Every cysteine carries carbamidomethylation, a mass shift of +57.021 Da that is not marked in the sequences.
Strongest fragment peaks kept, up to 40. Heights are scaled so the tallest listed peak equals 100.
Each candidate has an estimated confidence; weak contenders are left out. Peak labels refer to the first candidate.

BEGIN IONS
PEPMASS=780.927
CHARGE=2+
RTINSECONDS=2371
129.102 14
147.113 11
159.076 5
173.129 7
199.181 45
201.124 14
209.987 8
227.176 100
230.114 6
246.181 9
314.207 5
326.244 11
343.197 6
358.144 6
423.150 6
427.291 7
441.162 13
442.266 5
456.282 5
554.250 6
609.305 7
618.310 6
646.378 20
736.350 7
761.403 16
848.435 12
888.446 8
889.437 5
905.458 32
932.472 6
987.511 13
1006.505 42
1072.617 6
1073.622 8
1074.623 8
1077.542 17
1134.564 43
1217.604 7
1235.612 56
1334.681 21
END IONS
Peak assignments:
mz,ion
227.18,b2
1235.61,y13
199.18,a2
1134.56,y12
1006.51,y10
905.46,y9
1334.68,y14
646.38,y6
1077.54,y11
761.40,y7
129.10,y1-H2O
201.12,int VT
848.44,y8
326.24,b3
147.11,y1
246.18,y2
1217.60,y13-H2O
609.31,y13-H2O^2
173.13,int VT-CO
427.29,b4
230.11,int TGA
618.31,y13^2
159.08,int TG
314.21,int LVT
Peptide: ILVTGATGSN[Deamidated]GTEIVK
Estimated probability: 0.99
Modifications: deamidation on N10
Calculated mass: 1559.8407 Da
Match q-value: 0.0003
Taxon: Synechocystis sp.

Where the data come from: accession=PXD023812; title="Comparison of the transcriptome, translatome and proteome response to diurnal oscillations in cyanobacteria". Species of origin: Synechocystis sp. PCC 6803 substr. GT-I. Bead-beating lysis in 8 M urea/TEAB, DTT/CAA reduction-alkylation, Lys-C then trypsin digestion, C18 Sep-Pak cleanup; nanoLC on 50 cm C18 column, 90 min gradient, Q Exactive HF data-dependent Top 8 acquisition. Conditions of this sample: strain: PCC 6803 substrain GT-I; material: cells; medium: BG-11; setting: turbidostat photobioreactor, artificial day-night light regime, 7% CO2. The digestion used trypsin. Note that the data were acquired on Q Exactive HF with HCD fragmentation.